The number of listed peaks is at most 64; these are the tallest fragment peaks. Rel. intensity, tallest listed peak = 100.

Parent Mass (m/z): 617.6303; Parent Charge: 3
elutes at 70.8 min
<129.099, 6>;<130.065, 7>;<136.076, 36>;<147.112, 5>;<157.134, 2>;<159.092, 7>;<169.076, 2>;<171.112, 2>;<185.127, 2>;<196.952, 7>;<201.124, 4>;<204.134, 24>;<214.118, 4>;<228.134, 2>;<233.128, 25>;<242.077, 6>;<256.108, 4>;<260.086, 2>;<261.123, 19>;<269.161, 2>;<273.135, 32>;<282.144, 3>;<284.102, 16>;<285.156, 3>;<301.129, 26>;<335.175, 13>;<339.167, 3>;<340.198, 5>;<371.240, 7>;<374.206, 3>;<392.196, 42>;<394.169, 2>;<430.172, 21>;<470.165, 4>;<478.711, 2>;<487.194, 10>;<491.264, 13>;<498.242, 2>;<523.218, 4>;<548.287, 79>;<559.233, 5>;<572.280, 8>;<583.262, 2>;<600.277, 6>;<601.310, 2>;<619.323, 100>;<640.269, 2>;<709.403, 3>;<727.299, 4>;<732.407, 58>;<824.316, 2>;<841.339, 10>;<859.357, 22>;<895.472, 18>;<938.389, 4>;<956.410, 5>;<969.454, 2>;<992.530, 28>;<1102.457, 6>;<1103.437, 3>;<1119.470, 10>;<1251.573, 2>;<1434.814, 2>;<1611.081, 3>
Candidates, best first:
1) NWEGLGSDPYLAGVGMGK	secure
Molecular formula: C82H123N21O26S
Precursor error: +1.2 ppm
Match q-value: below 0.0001
Source protein: beta-glucosidase (SMACR_03290, A0A8S9A298)
Ion assignments: immonium Y at 136.076, y1 at 147.112, int. LA-CO at 157.134, immonium W at 159.092, int. GL at 171.112, int. LA at 185.127, y2 at 204.134, int. GVG at 214.118, int. GLG at 228.134, int. PY-CO at 233.128, int. GSD-H2O at 242.077, int. GSD at 260.086, int. PY at 261.123, a2 at 273.135, b2-NH3 at 284.102, int. AGVG at 285.156, b2 at 301.129, y3 at 335.175, int. PYL at 374.206, y4 at 392.196, b3 at 430.172, b4-NH3 at 470.165, b4 at 487.194, y5 at 491.264, y6 at 548.287, a5 at 572.280, b5 at 600.277, y7 at 619.323, b6-NH3 at 640.269, b7-NH3 at 727.299, y8 at 732.407, b8 at 859.357, y9 at 895.472, b9 at 956.410, y10 at 992.530, b10-NH3 at 1102.457, b10 at 1119.470

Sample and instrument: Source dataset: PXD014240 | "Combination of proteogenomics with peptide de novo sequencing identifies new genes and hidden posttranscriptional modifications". The specimen is from Sordaria macrospora. Conditions of this sample: strain: R19027 (wild type); genotype: wild type; genome: PRJNA391581; material: mycelium; time: 7 days; medium: BMM liquid medium; method: trypsin digestion, pH 8. Enzymatic digestion was performed using trypsin.